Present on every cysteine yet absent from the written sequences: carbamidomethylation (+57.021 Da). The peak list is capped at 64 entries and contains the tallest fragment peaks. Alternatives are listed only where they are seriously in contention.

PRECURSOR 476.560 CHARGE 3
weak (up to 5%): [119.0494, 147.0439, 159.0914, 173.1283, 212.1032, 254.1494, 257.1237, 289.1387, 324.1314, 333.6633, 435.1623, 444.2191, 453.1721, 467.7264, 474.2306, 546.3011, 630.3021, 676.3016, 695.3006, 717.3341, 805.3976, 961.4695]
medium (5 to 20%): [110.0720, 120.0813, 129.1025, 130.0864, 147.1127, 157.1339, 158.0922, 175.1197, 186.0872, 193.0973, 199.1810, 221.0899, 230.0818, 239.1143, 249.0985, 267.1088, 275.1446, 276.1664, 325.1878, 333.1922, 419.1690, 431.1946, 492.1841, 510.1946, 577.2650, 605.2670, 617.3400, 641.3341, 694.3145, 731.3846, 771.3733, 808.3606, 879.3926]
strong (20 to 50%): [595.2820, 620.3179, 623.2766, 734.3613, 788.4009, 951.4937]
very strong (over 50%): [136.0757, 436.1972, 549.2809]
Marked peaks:
175.1197  y1 +R
276.1664  y2 +T
436.1972  y3 +C
549.2809  y4 +I
275.1446  y4^2
620.3179  y5 +A
734.3613  y6 +N
805.3976  y7 +A
267.1088  b2 +EH
324.1314  b3 +G
453.1721  b4 +E
510.1946  b5 +G
623.2766  b6 +I
694.3145  b7 +A
808.3606  b8 +N
879.3926  b9 +A
158.0922  y1-NH3
419.1690  y3-NH3
717.3341  y6-NH3
249.0985  b2-H2O
435.1623  b4-H2O
492.1841  b5-H2O
605.2670  b6-H2O
676.3016  b7-H2O
431.1946  b9-H2O^2
239.1143  a2
595.2820  a6
186.0872  int. AN
257.1237  int. ANA
110.0720  imm. H
ID: EHGEGIANAICTR
Certainty: high
Modified residues: only the fixed ones
Calculated monoisotopic mass: 1426.6623 Da
Intensity explained: 59%
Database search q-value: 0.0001
Protein match: Polyadenylation and cleavage factor homolog 4 (PCFS4, Q0WPF2)
Organism: Arabidopsis thaliana
Observed mass: 1426.658 Da
Residues whose order the peaks leave open: E1-H2

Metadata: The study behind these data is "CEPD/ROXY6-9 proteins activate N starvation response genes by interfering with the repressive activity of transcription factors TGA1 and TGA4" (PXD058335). The origin of the sample is Arabidopsis thaliana. The peptides result from digestion with trypsin. Acquisition instrument: Q Exactive HF. Where isotope peaks gave a fragment's charge, it was converted to its singly charged m/z.